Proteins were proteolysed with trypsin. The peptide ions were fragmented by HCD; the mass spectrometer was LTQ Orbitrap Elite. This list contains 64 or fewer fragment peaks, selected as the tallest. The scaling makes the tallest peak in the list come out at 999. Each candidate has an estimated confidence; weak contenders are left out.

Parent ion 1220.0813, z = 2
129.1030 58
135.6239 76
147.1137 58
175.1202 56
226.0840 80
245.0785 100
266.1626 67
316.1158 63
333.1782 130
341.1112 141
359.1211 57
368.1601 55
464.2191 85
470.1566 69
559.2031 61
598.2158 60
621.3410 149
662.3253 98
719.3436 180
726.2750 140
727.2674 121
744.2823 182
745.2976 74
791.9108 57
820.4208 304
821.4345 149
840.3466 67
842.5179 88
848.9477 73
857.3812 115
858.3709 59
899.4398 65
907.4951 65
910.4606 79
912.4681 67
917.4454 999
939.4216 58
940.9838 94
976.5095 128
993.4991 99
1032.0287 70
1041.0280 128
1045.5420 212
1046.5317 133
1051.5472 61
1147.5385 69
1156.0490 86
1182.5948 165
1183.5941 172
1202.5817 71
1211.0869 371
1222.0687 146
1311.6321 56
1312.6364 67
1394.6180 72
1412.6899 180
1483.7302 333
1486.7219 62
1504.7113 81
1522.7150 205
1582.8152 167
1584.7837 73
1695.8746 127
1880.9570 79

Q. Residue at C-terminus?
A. Lysine [K].

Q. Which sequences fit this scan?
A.
1. ENDEAGGALVATEHKPTGPTMGEK: firm, 99%

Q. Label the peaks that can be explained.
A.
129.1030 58 y1-H2O
135.6239 76 unassigned
147.1137 58 y1
175.1202 56 unassigned
226.0840 80 b2-H2O
245.0785 100 int(DE)
266.1626 67 int(HK)
316.1158 63 int(DEA)
333.1782 130 y3
341.1112 141 b3-H2O
359.1211 57 b3
368.1601 55 int(TEH)
464.2191 85 y4
470.1566 69 b4-H2O
559.2031 61 b5
598.2158 60 b6-H2O
621.3410 149 unassigned
662.3253 98 y6
719.3436 180 y7
726.2750 140 b8-H2O
727.2674 121 b8-NH3
744.2823 182 b8
745.2976 74 unassigned
791.9108 57 y15++
820.4208 304 unassigned
821.4345 149 unassigned
840.3466 67 b9-NH3
842.5179 88 unassigned
848.9477 73 unassigned
857.3812 115 unassigned
858.3709 59 unassigned
899.4398 65 y9-H2O
907.4951 65 unassigned
910.4606 79 unassigned
912.4681 67 y18++
917.4454 999 y9
939.4216 58 b10-NH3
940.9838 94 y19++
976.5095 128 y20++
993.4991 99 unassigned
1032.0287 70 y21-H2O++
1041.0280 128 y21++
1045.5420 212 y10
1046.5317 133 unassigned
1051.5472 61 unassigned
1147.5385 69 unassigned
1156.0490 86 unassigned
1182.5948 165 y11
1183.5941 172 y11 13C
1202.5817 71 unassigned
1211.0869 371 prec-H2O++
1222.0687 146 unassigned
1311.6321 56 y12
1312.6364 67 y12 13C
1394.6180 72 b14
1412.6899 180 y13
1483.7302 333 y14
1486.7219 62 unassigned
1504.7113 81 b15-H2O
1522.7150 205 b15
1582.8152 167 y15
1584.7837 73 unassigned
1695.8746 127 y16
1880.9570 79 y19